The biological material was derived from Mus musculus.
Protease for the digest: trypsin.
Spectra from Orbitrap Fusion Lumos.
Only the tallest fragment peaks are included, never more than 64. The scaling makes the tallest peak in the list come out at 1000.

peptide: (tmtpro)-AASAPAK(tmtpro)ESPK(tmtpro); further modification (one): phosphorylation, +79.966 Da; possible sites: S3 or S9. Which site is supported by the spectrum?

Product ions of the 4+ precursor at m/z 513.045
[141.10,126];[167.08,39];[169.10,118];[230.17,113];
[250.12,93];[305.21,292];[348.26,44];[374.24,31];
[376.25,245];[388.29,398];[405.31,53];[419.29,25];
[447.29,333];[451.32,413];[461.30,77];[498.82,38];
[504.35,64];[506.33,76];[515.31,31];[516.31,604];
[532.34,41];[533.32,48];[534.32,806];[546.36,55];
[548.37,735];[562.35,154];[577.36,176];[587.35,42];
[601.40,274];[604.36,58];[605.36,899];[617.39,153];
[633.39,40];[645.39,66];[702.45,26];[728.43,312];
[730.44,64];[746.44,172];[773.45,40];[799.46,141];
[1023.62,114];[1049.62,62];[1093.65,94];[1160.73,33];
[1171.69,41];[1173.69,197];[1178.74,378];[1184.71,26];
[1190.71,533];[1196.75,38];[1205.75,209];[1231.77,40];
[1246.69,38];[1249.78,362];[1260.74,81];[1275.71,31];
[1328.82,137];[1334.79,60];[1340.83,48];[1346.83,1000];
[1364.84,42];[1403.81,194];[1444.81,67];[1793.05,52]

(tmtpro)-AASAPAK(tmtpro)ES(ph)PK(tmtpro), modified at S9. b3 at 534.32, b4 at 605.36 and b7 at 1205.75: consistent with S9, not with S3.

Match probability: 0.99
Marked peaks: {"1346.83": "y7-H3PO4", "605.36": "b4", "534.32": "b3", "548.37": "y2", "516.31": "b3-H2O", "451.32": "y1", "1178.74": "y5-H3PO4", "1249.78": "y6-H3PO4", "447.29": "b2", "305.21": "intact tag", "601.40": "int. PAK(tmtpro)", "376.25": "b1", "1205.75": "b7", "1403.81": "b9-H3PO4", "577.36": "a4", "746.44": "y4-H3PO4", "562.35": "int. K(tmtpro)E", "617.39": "y3-H3PO4", "141.10": "int. AP-CO", "169.10": "int. AP", "506.33": "a3", "1444.81": "y7", "504.35": "int. AK(tmtpro)", "730.44": "int. PAK(tmtpro)E", "1334.79": "b8", "348.26": "a1", "587.35": "b4-H2O", "773.45": "b6", "633.39": "int. AK(tmtpro)E", "419.29": "a2"}